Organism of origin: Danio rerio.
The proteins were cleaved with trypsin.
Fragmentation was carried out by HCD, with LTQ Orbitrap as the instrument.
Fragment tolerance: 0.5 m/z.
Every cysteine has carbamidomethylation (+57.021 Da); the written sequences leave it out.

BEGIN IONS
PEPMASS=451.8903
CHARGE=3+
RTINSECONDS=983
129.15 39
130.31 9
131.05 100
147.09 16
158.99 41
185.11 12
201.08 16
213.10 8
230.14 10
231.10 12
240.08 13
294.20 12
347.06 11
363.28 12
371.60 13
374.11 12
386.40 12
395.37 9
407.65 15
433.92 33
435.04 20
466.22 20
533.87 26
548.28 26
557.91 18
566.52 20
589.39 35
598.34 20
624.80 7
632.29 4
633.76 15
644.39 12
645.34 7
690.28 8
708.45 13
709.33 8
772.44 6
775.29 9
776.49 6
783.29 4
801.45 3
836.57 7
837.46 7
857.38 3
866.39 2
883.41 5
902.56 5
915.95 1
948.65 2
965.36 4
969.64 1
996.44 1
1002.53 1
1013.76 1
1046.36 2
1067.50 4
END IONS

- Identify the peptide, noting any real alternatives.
  SAETEKELATM[Oxidation]K
Chance of being right: 99%
Next best: nothing close

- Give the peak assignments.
  - 129.15: y1-H2O
- 131.05: a2
- 147.09: y1
- 158.99: b2
- 294.20: y2
- 395.37: y3
- 466.22: y4
- 533.87: y9^2+
- 589.39: y10-H2O^2+
- 598.34: y10^2+
- 624.80: y11-H2O^2+
- 633.76: y11^2+
- 690.28: y6-H2O
- 708.45: y6
- 775.29: b7
- 836.57: y7
- 965.36: y8

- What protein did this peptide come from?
  Myosin heavy chain, fast skeletal muscle (myhz1.3, B8A569), residues 844 to 855; it is shared, with other genes numbering 4.